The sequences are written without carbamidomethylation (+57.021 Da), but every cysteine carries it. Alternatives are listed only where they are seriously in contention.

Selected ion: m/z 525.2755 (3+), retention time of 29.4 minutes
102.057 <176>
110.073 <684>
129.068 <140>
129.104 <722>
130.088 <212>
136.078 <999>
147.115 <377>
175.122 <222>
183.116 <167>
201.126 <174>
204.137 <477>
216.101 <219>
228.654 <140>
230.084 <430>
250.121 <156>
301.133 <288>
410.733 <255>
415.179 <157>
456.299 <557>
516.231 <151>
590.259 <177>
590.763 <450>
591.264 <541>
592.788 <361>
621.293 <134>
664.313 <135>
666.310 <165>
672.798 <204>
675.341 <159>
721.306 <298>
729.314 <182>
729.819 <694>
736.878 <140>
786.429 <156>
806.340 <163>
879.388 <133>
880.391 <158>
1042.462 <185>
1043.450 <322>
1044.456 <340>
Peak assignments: y1 +R (175.122); y4 +PAI (456.299); y4 2+ (228.654); y7 +NDT (786.429); y13 2+ (736.878); b2 +TN (216.101); immonium E (102.057)
Potential peptides: {"TNS(fo)TVEKNDTPAIR": "20%", "TNST(fo)VEKNDTPAIR": "10%", "something else": "70%"}
These differ only in where the modification sits.
Measured neutral mass: 1572.805 Da

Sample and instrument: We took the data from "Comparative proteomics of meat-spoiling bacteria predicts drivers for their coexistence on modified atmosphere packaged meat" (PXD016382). The peptides come from proteins digested with trypsin. Instrument: Q Exactive HF-X; fragmentation: HCD.